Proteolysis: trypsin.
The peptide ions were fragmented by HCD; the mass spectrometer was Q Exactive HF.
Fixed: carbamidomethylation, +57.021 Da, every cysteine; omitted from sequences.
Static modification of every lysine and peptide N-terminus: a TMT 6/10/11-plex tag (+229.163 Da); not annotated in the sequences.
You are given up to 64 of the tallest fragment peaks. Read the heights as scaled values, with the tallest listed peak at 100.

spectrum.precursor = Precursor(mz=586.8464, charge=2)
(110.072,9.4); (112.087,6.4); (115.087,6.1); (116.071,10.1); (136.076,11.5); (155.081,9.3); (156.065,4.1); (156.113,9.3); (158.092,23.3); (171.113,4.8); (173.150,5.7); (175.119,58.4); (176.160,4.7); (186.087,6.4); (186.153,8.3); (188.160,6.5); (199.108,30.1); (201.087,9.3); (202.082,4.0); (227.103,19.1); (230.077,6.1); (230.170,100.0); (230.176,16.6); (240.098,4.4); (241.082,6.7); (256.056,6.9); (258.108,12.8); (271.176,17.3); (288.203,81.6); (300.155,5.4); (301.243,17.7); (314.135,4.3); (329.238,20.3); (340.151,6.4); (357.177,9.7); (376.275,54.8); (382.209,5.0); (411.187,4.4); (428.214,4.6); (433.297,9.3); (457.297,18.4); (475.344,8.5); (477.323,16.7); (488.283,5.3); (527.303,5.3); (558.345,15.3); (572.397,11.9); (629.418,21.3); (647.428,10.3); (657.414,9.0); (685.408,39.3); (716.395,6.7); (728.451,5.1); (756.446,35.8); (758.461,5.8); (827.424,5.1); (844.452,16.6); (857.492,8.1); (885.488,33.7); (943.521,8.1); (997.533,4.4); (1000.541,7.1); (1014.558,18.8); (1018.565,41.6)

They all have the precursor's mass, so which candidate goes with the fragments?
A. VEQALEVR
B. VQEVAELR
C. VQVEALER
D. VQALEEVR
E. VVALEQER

B
b and y ions that find a matching peak: 3 for A, 10 for B, 8 for C, 5 for D and 3 for E.

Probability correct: 0.99
Peak identities:
175.12: y1
288.20: y2
488.28: y4
716.40: y6
844.45: y7
329.24: b1
457.30: b2
685.41: b4
756.45: b5
885.49: b6
158.09: y1-17
271.18: y2-17
827.42: y7-17
301.24: a1
558.35: a3
657.41: a4
728.45: a5
857.49: a6
300.16: internal EVA
357.18: internal QEV
428.21: internal QEVA
112.09: imm. R-17
230.17: cleaved tag